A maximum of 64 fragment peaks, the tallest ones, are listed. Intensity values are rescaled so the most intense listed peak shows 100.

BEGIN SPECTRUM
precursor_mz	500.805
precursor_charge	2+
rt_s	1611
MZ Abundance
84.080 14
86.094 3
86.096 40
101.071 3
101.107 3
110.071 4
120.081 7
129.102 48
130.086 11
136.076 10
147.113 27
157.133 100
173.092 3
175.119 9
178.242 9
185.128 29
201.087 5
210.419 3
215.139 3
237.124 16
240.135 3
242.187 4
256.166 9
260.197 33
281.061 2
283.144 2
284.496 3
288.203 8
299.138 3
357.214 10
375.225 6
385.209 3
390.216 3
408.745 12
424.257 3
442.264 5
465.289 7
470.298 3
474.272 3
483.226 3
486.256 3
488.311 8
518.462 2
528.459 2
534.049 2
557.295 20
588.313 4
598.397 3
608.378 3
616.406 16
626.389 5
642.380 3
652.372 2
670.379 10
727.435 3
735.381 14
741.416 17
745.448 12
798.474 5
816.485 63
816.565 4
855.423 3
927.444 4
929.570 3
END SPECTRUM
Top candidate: AIAEKLDLK (99%)
Modifications: none; Formula: C45H81N11O14; Monoisotopic mass: 999.5964 Da; Share of listed intensity explained: 75%; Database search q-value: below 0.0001; Measured neutral mass: 999.595 Da; Residues the ladder does not order: none
Peaks accounted for:
immonium K-NH3 84.08
immonium L/I 86.10
immonium K 101.11
y(1)-H2O+ 129.10
y(1)-NH3+ 130.09
y(1)+ 147.11
a(2)+ 157.13
int(AE-CO) 173.09
b(2)+ 185.13
int(AE) 201.09
y(2)-H2O+ 242.19
b(3)+ 256.17
y(2)+ 260.20
y(3)-H2O+ 357.21
y(3)+ 375.23
b(4)+ 385.21
y(7)++ 408.75
int(IAEK) 442.26
y(8)++ 465.29
y(4)-H2O+ 470.30
int(EKLD) 486.26
y(4)+ 488.31
y(5)-H2O+ 598.40
b(6)-H2O+ 608.38
y(5)+ 616.41
b(6)+ 626.39
y(6)-H2O+ 727.44
b(7)+ 741.42
y(6)+ 745.45
y(7)-H2O+ 798.47
y(7)+ 816.49
y(8)+ 929.57

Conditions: organism=Prevotella intermedia ATCC 25611 = DSM 20706. The sample: strain: ATCC 25611; medium: brain-heart infusion and tryptic soy broth with hemin, vitamin K and cysteine; time: 24 h growth. Digestion enzyme: trypsin. The mass spectrometer used for acquisition was Orbitrap Fusion Lumos.